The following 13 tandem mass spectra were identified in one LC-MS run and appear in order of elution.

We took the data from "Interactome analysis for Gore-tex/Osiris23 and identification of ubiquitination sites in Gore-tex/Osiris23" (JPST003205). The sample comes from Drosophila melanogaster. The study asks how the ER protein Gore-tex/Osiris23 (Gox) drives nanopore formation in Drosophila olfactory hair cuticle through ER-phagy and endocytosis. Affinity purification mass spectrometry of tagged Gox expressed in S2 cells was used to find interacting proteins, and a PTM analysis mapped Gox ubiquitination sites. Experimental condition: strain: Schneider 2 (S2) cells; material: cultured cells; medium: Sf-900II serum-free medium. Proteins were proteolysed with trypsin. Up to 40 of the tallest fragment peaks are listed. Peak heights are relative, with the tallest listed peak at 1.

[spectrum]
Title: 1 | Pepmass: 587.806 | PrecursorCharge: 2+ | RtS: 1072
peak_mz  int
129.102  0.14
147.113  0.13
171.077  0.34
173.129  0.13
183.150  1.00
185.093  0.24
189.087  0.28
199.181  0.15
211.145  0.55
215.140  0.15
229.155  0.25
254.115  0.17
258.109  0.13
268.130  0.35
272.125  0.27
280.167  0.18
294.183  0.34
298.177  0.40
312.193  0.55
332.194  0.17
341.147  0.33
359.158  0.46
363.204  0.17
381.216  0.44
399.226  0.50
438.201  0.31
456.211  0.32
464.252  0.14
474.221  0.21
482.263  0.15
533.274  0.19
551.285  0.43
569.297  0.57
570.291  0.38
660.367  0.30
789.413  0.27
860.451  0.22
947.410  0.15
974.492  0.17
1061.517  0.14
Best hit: LSNAESQINAK, 0.90
Source protein: Huntingtin interacting protein 1 (Hip1, Q8MQJ8) | Position in protein: 546-556 | Precursor neutral mass: 1173.597 Da
Peaks accounted for: {"660.367": "y6", "789.413": "y7", "860.451": "y8", "974.492": "y9", "332.194": "y3", "1061.517": "y10", "129.102": "y1-H2O", "173.129": "a2", "147.113": "y1"}

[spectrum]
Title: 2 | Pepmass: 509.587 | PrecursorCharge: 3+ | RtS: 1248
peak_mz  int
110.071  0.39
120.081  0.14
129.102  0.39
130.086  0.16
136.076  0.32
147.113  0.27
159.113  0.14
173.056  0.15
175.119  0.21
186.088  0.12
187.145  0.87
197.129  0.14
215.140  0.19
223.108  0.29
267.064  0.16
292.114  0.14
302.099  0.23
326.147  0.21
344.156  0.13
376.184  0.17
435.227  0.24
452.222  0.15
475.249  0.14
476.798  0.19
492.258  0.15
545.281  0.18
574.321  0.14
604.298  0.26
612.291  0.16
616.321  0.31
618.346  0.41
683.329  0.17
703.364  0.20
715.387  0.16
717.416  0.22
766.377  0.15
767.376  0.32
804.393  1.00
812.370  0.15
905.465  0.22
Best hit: HQAFQAEVAANQGR, 0.90
Source protein: Karst, isoform E (kst, A8JNJ6) | Position in protein: 2339-2352 | Precursor neutral mass: 1525.739 Da
Peaks accounted for: {"110.071": "immonium H", "616.321": "y6", "175.119": "y1", "545.281": "y5", "683.329": "b6", "715.387": "y7", "612.291": "b5", "812.370": "b7", "120.081": "immonium F"}

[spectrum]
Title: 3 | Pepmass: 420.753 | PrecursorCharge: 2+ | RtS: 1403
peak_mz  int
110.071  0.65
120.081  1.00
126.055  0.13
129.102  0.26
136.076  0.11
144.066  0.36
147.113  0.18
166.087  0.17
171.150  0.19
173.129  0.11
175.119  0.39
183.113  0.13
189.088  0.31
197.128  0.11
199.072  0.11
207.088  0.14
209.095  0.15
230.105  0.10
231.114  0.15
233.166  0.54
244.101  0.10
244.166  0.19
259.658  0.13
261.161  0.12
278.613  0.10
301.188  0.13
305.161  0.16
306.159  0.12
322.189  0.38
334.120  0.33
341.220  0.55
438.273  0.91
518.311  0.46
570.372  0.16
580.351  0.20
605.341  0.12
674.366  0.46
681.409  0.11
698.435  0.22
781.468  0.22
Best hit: FIAAPPPK, 0.99
Source protein: La-related protein 1 (larp, Q9VAW5) | Position in protein: 258-265 | Precursor neutral mass: 839.491 Da
Peaks accounted for: {"120.081": "immonium F", "438.273": "y4", "341.220": "y3", "233.166": "a2", "129.102": "y1-H2O", "580.351": "y6", "244.166": "y2", "147.113": "y1", "261.161": "b2"}

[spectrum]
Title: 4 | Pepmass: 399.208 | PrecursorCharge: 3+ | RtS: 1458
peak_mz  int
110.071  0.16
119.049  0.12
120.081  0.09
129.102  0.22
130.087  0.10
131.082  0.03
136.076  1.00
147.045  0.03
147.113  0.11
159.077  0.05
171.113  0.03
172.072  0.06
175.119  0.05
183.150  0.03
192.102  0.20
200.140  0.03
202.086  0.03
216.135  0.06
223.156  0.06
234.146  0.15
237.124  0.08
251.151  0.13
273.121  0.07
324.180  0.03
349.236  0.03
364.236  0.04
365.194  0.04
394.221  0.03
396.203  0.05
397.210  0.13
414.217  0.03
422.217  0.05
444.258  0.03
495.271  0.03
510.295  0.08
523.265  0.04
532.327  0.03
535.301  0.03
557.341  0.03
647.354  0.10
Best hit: YTGNLHLYSK, 0.99
Precursor neutral mass: 1194.602 Da
Peaks accounted for: {"136.076": "immonium Y", "129.102": "y1-H2O", "110.071": "immonium H", "234.146": "y2", "251.151": "internal-LH", "397.210": "y3", "147.113": "y1", "130.087": "y1-NH3", "647.354": "y5", "237.124": "a2", "510.295": "y4", "273.121": "internal-TGN", "223.156": "internal-LH-CO", "216.135": "y2-H2O", "172.072": "internal-GN", "422.217": "internal-GNLH", "159.077": "internal-TG", "365.194": "internal-NLH", "364.236": "internal-LHL", "131.082": "internal-TG-CO", "414.217": "internal-HLY", "324.180": "y5^2+"}

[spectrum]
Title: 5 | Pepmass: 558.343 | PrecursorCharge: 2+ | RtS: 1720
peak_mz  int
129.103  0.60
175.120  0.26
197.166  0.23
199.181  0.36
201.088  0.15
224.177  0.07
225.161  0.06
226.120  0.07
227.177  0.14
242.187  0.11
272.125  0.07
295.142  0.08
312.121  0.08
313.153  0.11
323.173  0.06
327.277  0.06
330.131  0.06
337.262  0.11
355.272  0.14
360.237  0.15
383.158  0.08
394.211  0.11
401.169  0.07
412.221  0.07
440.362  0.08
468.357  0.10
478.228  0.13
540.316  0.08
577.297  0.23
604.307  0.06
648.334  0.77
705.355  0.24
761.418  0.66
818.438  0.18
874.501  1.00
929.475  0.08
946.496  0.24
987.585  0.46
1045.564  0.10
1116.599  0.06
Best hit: KLLIAVTSDR, 0.99
Source protein: ATP synthase subunit gamma, mitochondrial (ATPsyngamma, O01666) | Position in protein: 93-102 | Precursor neutral mass: 1114.671 Da
Peaks accounted for: {"874.501": "y8", "648.334": "y6", "761.418": "y7", "987.585": "y9", "199.181": "internal-LL-CO", "175.120": "y1", "577.297": "y5", "227.177": "internal-LL", "355.272": "b3", "478.228": "y4", "242.187": "b2", "337.262": "b3-H2O", "468.357": "b4", "440.362": "a4", "224.177": "b2-H2O", "225.161": "b2-NH3", "327.277": "a3"}

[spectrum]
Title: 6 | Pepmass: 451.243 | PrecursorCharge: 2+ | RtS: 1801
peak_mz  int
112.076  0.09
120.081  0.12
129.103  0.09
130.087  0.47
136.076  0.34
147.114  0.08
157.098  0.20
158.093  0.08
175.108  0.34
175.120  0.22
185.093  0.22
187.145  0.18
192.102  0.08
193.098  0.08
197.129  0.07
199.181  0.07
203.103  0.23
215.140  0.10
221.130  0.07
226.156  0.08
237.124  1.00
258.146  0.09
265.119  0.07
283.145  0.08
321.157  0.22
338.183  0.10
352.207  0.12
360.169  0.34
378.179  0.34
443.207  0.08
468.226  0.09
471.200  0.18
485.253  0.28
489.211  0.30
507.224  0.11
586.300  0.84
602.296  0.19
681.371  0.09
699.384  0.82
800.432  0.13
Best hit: TTLTFYR, 0.99
Source protein: Transmembrane protein 208 (Tmem208, A1ZA77) | Position in protein: 23-29 | Precursor neutral mass: 900.471 Da
Peaks accounted for: {"586.300": "y4", "699.384": "y5", "136.076": "immonium Y", "175.108": "a2", "485.253": "y3", "203.103": "b2", "185.093": "b2-H2O", "321.157": "y2-NH3", "175.120": "y1", "187.145": "internal-TL-CO", "800.432": "y6", "120.081": "immonium F", "338.183": "y2", "215.140": "internal-TL", "468.226": "y3-NH3", "681.371": "y5-H2O", "158.093": "y1-NH3", "197.129": "internal-TL-H2O"}

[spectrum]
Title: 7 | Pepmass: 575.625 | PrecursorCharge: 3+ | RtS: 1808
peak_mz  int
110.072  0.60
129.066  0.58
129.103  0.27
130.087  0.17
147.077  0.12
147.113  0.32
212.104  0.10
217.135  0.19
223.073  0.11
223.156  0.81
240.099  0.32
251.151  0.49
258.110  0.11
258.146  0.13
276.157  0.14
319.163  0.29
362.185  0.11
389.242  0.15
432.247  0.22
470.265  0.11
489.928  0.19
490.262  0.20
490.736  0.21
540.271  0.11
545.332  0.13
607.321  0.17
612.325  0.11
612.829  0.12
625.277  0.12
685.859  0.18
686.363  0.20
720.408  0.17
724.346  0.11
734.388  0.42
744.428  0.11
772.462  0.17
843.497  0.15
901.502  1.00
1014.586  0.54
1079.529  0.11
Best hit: EQPFNEHVQQVLEK, 0.99
Source protein: N(Alpha)-acetyltransferase 15/16, isoform A (Naa15-16, Q9VWI2) | Position in protein: 730-743 | Precursor neutral mass: 1723.853 Da
Peaks accounted for: {"110.072": "immonium H", "734.388": "y12^2+", "147.113": "y1", "240.099": "b2-H2O", "129.103": "y1-H2O", "490.262": "y12^3+ 13C", "686.363": "y11^2+ 13C", "489.928": "y12^3+", "685.859": "y11^2+", "130.087": "y1-NH3", "843.497": "y7", "389.242": "y3", "276.157": "y2", "258.146": "y2-H2O", "625.277": "internal-PFNEH", "612.829": "y10^2+ 13C", "744.428": "y6", "470.265": "internal-QVLE", "612.325": "y10^2+", "724.346": "internal-PFNEHV", "258.110": "b2"}
Apparently also in the isolation window: HIEVQLLGDK (2+), giving b2 251.151, y3 319.163, y4 432.247, y5 545.332, b5 607.321, b6 720.408, y7 772.462, y8 901.502, y9 1014.586

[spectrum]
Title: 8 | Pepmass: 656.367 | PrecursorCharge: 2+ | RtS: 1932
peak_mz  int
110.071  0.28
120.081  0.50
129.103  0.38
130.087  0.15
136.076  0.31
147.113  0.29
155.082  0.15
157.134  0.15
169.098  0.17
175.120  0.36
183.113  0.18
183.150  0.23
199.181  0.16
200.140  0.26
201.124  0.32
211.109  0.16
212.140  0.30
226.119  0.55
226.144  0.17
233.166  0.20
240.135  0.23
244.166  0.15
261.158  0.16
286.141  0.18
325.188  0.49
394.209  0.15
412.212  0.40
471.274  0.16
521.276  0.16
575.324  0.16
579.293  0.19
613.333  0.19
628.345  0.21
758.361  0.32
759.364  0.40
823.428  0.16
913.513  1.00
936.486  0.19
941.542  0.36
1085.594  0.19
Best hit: EVGLPLQTPTTR, 0.90
Source protein: Protein mahjong (mahj, Q9W2F2) | Position in protein: 939-950 | Precursor neutral mass: 1310.719 Da
Peaks accounted for: {"913.513": "y8", "175.120": "y1", "201.124": "a2", "286.141": "b3", "575.324": "y5", "211.109": "b2-H2O"}

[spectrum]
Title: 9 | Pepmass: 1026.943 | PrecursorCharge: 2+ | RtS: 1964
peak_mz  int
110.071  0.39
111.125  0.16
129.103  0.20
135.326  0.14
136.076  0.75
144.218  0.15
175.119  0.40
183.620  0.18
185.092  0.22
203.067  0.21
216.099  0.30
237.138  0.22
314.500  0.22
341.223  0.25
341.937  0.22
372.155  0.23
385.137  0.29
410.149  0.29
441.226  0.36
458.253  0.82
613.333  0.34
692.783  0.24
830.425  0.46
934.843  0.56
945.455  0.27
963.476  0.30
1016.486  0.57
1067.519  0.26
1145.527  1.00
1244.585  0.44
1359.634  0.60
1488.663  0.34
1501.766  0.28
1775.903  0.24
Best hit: EASDYQDVEADATAEPWR, 0.90
Source protein: F-actin-capping protein subunit alpha (cpa, Q9W2N0) | Position in protein: 102-119 | Precursor neutral mass: 2051.871 Da
Peaks accounted for: {"1145.527": "y10", "458.253": "y3", "136.076": "immonium Y", "1359.634": "y12", "1016.486": "y9", "830.425": "y7", "1244.585": "y11", "175.119": "y1", "441.226": "y3-NH3", "385.137": "b4-H2O", "945.455": "y8", "203.067": "internal-SD"}

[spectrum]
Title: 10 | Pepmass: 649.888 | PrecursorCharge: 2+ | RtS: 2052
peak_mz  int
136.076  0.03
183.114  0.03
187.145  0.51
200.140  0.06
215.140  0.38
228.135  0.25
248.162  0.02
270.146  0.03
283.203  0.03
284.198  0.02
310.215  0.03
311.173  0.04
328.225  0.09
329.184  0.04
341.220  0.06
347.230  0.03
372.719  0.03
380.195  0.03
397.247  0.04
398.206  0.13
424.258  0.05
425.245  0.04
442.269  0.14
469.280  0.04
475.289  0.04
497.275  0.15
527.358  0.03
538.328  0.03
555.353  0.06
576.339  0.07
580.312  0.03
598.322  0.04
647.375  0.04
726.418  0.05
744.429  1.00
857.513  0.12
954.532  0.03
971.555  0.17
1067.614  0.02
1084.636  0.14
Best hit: TLLNIPATQVTK, 0.99
Source protein: Mitochondrial-processing peptidase subunit beta (UQCR-C1, Q9VFF0) | Position in protein: 34-45 | Precursor neutral mass: 1297.761 Da
Peaks accounted for: {"744.429": "y7", "187.145": "a2", "215.140": "b2", "228.135": "internal-LN", "971.555": "y9", "497.275": "internal-PATQV", "1084.636": "y10", "442.269": "b4", "398.206": "internal-PATQ", "857.513": "y8", "328.225": "b3", "576.339": "y5", "341.220": "internal-LLN", "555.353": "b5", "200.140": "internal-LN-CO", "424.258": "b4-H2O", "726.418": "y7-H2O", "329.184": "internal-TQV", "598.322": "internal-PATQVT", "647.375": "y6", "311.173": "internal-TQV-H2O", "425.245": "b4-NH3", "475.289": "y4", "372.719": "y7^2+", "270.146": "internal-PAT", "347.230": "y3", "954.532": "y9-NH3", "310.215": "b3-H2O", "538.328": "b5-NH3", "527.358": "a5", "248.162": "y2", "1067.614": "y10-NH3"}

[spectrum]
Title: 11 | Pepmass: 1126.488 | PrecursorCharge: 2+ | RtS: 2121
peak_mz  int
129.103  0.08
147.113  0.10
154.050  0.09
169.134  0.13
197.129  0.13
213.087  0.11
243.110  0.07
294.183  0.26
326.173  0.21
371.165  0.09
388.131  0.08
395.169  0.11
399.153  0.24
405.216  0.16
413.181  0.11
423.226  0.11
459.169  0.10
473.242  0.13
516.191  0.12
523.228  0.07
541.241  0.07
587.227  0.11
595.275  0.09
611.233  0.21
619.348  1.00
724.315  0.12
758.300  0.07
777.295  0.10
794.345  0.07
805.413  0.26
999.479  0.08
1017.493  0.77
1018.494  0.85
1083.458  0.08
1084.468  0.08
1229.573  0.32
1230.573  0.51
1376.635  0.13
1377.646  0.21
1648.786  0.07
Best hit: SM(ox)GGGAGAGDVFPDPDGEPVEFK, 0.90
Source protein: DNA topoisomerase 2 (Top2, P15348) | Position in protein: 1213-1235 | Precursor neutral mass: 2250.961 Da
Peaks accounted for: {"619.348": "y5", "1018.494": "y9 13C", "1017.493": "y9", "1229.573": "y11", "805.413": "y7", "294.183": "y2", "399.153": "internal-PDGE", "611.233": "internal-PDPDGE", "326.173": "internal-EPV", "1377.646": "y12 13C", "405.216": "y3-H2O", "473.242": "internal-PVEF", "1376.635": "y12", "197.129": "internal-PV", "169.134": "internal-PV-CO", "516.191": "b7-H2O", "413.181": "b6-CH4SO", "213.087": "internal-PD", "587.227": "b8-H2O", "423.226": "y3", "147.113": "y1", "459.169": "b6-H2O", "595.275": "internal-PDGEPV", "999.479": "y9-H2O", "129.103": "y1-H2O", "388.131": "b5-H2O", "541.241": "b8-CH4SO", "243.110": "internal-GGGA"}

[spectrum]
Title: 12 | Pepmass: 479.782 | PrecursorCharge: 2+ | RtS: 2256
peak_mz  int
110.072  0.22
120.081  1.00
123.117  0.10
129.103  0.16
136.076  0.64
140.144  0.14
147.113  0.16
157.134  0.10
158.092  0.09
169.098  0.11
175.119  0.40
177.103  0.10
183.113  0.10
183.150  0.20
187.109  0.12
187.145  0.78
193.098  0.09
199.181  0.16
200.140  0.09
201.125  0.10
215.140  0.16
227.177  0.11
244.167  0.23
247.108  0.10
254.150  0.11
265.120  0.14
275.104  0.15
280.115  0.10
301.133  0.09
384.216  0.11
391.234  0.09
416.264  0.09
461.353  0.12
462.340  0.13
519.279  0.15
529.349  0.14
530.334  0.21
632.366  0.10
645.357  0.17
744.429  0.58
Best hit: TIVDELLR, 0.98
Source protein: Nuclear pore complex protein Nup133 (Nup133, Q9VCW3) | Position in protein: 575-582 | Precursor neutral mass: 957.549 Da
Peaks accounted for: {"187.145": "a2", "744.429": "y6", "175.119": "y1", "530.334": "y4", "645.357": "y5", "215.140": "b2", "158.092": "y1-NH3"}

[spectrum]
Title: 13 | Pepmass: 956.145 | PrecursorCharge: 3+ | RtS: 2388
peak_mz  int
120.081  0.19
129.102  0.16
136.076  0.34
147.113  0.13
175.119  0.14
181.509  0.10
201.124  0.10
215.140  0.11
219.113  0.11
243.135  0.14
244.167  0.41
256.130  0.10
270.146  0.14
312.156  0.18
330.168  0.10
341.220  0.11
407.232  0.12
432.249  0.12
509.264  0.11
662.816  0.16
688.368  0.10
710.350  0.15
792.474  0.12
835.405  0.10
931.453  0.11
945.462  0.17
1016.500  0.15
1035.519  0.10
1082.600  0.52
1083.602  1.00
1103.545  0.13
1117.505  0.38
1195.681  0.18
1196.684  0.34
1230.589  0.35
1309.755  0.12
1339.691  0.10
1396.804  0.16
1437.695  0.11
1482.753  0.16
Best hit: PPNAQAGAQSISDSLIAAASAAADAGQSPTK, 0.90
Precursor neutral mass: 2865.413 Da
Peaks accounted for: {"945.462": "y10", "129.102": "y1-H2O", "1016.500": "y11", "147.113": "y1", "1103.545": "y12", "432.249": "y4", "1437.695": "b15", "835.405": "b9", "688.368": "y7", "1035.519": "b11"}